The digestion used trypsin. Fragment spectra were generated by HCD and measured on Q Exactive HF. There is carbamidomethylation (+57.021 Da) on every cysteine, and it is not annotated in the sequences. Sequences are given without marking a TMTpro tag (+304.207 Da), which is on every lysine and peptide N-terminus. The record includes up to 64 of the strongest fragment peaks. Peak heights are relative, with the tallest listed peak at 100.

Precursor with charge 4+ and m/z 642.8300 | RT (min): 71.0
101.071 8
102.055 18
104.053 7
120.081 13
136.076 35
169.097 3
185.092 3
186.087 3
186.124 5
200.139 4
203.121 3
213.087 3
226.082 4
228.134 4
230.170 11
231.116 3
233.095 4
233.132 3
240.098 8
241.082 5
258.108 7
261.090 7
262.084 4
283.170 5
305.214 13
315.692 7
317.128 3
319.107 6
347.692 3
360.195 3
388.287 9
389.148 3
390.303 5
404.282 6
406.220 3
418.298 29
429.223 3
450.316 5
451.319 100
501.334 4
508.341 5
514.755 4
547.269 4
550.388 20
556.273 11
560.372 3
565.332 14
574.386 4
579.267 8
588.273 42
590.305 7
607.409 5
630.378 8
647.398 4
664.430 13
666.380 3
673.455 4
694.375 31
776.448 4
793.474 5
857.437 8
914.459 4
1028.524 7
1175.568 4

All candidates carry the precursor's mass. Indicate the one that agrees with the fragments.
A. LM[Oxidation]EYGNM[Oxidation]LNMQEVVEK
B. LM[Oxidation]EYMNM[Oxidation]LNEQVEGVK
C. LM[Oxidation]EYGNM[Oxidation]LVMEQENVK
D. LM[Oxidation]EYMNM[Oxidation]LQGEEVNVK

Result: C, LM[Oxidation]EYGNM[Oxidation]LVMEQENVK. Matching the b and y ions to the spectrum gives 7 for A, 7 for B, 9 for C and 7 for D.

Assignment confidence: 95%
Peak labels:
| m/z | ion |
|---|---|
| 451.319 | y1 |
| 550.388 | y2 |
| 664.430 | y3 |
| 793.474 | y4 |
| 418.298 | b1 |
| 565.332 | b2 |
| 694.375 | b3 |
| 857.437 | b4 |
| 914.459 | b5 |
| 647.398 | y3-NH3 |
| 776.448 | y4-NH3 |
| 501.334 | b2-CH4SO |
| 630.378 | b3-CH4SO |
| 390.303 | a1 |
| 666.380 | a3 |
| 203.121 | internal VM-CO |
| 231.116 | internal VM |
| 233.095 | internal ME-CO |
| 240.098 | internal EQ-H2O |
| 258.108 | internal EQ |
| 261.090 | internal ME |
| 262.084 | internal NM[Oxidation] |
| 319.107 | internal GNM[Oxidation] |
| 360.195 | internal M[Oxidation]LV |
| 389.148 | internal MEQ |
| 101.071 | imm. Q |
| 102.055 | imm. E |
| 104.053 | imm. M |
| 136.076 | imm. Y |
| 305.214 | intact tag |